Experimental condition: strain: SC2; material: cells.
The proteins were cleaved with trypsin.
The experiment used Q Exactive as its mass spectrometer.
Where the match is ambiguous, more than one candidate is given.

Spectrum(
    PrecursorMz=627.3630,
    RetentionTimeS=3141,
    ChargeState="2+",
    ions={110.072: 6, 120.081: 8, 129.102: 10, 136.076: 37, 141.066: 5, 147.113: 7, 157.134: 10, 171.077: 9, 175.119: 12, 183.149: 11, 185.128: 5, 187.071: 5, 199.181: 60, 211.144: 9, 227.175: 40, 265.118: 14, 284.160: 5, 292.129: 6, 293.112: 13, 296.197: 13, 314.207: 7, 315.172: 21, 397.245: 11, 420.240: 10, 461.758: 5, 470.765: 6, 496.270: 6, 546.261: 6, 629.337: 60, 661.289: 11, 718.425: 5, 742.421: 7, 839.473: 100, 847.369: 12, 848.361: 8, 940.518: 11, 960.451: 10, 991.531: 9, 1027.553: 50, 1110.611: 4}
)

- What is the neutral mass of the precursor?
  It comes to 1252.711 Da, via (m/z − 1.00728) × 2.

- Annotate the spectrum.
  m/z 175.119: y1
m/z 183.149: int PL-CO
m/z 199.181: a2
m/z 211.144: int PL
m/z 227.175: b2
m/z 296.197: b3-H2O
m/z 314.207: b3
m/z 315.172: y7^2
m/z 397.245: b4-H2O
m/z 420.240: y9^2
m/z 461.758: y10-H2O^2
m/z 470.765: y10^2
m/z 629.337: y7
m/z 742.421: y8
m/z 839.473: y9
m/z 940.518: y10
m/z 1027.553: y11

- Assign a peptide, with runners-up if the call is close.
  ILSTPLPAGGTAR
Confidence: high, 99%

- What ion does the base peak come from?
  The peak at m/z 839.473 comes from y9, that is, the last 9 residues (PLPAGGTAR), charge 1+.